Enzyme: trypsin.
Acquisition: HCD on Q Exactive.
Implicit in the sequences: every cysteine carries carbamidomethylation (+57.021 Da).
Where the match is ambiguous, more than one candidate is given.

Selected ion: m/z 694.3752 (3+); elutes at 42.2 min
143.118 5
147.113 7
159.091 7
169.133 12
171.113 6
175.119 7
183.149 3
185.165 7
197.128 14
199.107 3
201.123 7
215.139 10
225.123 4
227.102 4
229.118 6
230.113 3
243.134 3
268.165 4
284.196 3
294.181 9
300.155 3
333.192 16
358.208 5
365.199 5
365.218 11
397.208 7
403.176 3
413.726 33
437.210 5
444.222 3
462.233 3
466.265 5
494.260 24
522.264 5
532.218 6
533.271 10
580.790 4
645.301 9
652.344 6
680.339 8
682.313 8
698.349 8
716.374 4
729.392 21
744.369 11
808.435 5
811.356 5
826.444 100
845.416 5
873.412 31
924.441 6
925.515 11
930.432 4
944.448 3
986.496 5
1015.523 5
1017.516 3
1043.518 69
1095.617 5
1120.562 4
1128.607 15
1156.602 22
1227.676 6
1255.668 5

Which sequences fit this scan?
- MRDEIVELGIVPPVAEWK 0.99

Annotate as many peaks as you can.
int LG-28 at 143.118 | y1 at 147.113 | imm(W) at 159.091 | int VP-28 at 169.133 | int LG at 171.113 | int VP at 197.128 | int VE-28 at 201.123 | int EI-28 at 215.139 | int EI-18 at 225.123 | int VE at 229.118 | int EI at 243.134 | int PVA at 268.165 | int LGI at 284.196 | int VPP at 294.181 | int ELG at 300.155 | y2 at 333.192 | y6(2+) at 365.199 | int PPVA at 365.218 | int PVAE at 397.208 | b3 at 403.176 | y7(2+) at 413.726 | b7(2+) at 437.210 | y3-18 at 444.222 | y3 at 462.233 | int PPVAE at 494.260 | b9(2+) at 522.264 | b4 at 532.218 | y4 at 533.271 | b5 at 645.301 | int PPVAEW at 680.339 | a6 at 716.374 | y6 at 729.392 | b6 at 744.369 | y7-18 at 808.435 | y7 at 826.444 | a7 at 845.416 | b7 at 873.412 | y8 at 925.515 | b8 at 986.496 | a9 at 1015.523 | b9 at 1043.518 | y10 at 1095.617 | a10 at 1128.607 | b10 at 1156.602 | a11 at 1227.676 | b11 at 1255.668